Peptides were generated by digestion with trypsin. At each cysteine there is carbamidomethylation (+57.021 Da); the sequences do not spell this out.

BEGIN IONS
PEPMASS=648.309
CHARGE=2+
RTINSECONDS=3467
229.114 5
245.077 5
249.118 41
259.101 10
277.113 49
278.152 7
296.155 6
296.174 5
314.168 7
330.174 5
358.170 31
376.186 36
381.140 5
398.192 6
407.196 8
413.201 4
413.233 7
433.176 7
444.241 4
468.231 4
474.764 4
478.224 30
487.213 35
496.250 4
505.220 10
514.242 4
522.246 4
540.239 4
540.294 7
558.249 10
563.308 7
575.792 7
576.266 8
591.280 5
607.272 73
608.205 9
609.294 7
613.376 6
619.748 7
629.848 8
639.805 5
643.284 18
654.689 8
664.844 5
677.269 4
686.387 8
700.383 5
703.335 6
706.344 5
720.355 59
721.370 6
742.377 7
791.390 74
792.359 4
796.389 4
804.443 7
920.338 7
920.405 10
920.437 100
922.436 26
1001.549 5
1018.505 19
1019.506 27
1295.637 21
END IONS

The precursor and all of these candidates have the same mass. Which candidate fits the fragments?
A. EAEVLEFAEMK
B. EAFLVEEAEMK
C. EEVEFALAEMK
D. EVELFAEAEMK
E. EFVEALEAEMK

E fits best. Ion types: b and y; matched: 3 for A, 4 for B, 3 for C, 6 for D and 12 for E.

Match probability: 99%
Assignments:
| m/z | ion |
|---|---|
| 278.15 | y2 +MK |
| 407.20 | y3 +E |
| 478.22 | y4 +A |
| 607.27 | y5 +E |
| 720.36 | y6 +L |
| 791.39 | y7 +A |
| 920.44 | y8 +E |
| 1019.51 | y9 +V |
| 277.11 | b2 +EF |
| 376.19 | b3 +V |
| 505.22 | b4 +E |
| 576.27 | b5 +A |
| 703.34 | y6-NH3 |
| 259.10 | b2-H2O |
| 358.17 | b3-H2O |
| 487.21 | b4-H2O |
| 558.25 | b5-H2O |
| 249.12 | a2 |
| 639.81 | precursor-NH3^2+ |
| 314.17 | int(EAL) |